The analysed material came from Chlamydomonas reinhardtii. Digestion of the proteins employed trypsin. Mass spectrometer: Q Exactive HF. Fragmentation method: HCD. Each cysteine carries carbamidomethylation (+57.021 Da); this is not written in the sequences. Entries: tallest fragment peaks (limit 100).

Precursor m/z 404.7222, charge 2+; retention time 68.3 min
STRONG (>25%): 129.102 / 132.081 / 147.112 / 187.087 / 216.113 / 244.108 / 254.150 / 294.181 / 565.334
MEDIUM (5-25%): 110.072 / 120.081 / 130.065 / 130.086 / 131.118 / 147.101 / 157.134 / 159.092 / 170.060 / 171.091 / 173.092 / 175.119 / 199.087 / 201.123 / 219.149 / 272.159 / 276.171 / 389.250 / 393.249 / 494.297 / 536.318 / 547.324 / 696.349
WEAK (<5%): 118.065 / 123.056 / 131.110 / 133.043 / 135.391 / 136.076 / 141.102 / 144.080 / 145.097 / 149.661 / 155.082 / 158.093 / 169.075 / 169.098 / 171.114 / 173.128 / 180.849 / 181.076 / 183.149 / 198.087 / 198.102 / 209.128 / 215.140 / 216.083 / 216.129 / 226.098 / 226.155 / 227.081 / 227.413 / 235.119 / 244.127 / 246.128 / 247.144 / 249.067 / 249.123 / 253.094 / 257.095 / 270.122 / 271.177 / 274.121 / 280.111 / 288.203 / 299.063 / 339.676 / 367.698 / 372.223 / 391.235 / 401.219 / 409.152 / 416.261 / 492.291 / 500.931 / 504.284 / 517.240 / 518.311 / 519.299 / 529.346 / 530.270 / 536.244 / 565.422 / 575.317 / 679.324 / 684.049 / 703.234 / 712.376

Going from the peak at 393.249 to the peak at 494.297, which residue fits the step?
Difference 101.048, in line with threonine (T) (residue mass 101.048).

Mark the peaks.
  120.081 imm F
  129.102 y1-H2O
  130.086 y1-NH3
  145.097 AT-CO internal
  147.112 y1
  155.082 AT-H2O internal
  159.092 imm W
  173.092 AT internal
  173.128 TV-CO internal
  201.123 TV internal
  216.113 a2
  219.149 VF-CO internal
  226.098 b2-H2O
  244.108 b2
  247.144 VF internal
  254.150 ATV-H2O internal
  272.159 ATV internal
  276.171 y2-H2O
  294.181 y2
  367.698 y6-NH3++
  393.249 y3
  494.297 y4
  547.324 y5-H2O
  565.334 y5

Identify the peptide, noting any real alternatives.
{"GWATVFK": "99%"}

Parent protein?
Uncharacterized protein (CHLRE_12g511050v5, A8IKR9), residues 339 to 345.

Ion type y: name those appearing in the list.
y1, y2, y3, y4 and y5.

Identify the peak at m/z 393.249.
The peak at m/z 393.249 comes from y3, that is, the last 3 residues (VFK), charge 1+.